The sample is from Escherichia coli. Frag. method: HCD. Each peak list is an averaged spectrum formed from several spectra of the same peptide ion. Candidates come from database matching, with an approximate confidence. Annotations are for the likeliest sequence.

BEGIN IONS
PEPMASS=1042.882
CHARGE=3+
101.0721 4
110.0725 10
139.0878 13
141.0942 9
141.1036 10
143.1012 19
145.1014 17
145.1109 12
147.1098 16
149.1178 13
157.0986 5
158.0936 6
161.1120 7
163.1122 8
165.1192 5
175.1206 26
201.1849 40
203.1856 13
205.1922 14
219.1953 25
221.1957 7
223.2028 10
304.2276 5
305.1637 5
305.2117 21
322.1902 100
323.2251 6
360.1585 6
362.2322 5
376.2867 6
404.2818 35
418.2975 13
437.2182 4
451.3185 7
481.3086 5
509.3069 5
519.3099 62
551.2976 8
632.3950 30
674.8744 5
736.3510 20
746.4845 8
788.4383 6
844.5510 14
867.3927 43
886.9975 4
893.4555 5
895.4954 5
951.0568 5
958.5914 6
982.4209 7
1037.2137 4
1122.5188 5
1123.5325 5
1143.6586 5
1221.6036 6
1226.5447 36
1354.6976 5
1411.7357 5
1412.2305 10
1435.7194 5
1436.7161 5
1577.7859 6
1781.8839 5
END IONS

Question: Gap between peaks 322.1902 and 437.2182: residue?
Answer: For a gap of 115.0280, the match is aspartate (D), with residue mass 115.0269.

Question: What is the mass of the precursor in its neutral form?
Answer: Evaluating 3 × (m/z − 1.00728) gives 3125.624 Da.

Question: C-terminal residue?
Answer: R, that is, arginine.

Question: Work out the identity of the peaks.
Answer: {"y1": 175.1206, "y2": 322.1902, "y3": 437.2182, "y6": 736.3510, "y7": 867.3927, "y8": 982.4209, "y10": 1226.5447, "b1": 404.2818, "b2": 519.3099, "b3": 632.3950, "b5": 844.5510, "b6": 958.5914, "b14 2+": 951.0568, "y1-NH3": 158.0936, "y2-NH3": 305.1637, "a1": 376.2867, "precursor-NH3 3+": 1037.2137, "int. PFD": 360.1585, "whole tag": 305.2117}

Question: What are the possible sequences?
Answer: (itraq8)-VDILVNNAGGGGPK(itraq8)PFDMPMADFR
Est. probability: 99%
Close rivals: n/a

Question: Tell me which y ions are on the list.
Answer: y1, y2, y3, y6, y7, y8 and y10.

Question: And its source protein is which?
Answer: 7alpha-hydroxysteroid dehydrogenase (hdhA, P0AET8), residues 89 to 112.

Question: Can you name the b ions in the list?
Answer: b1, b2, b3, b5, b6 and b14.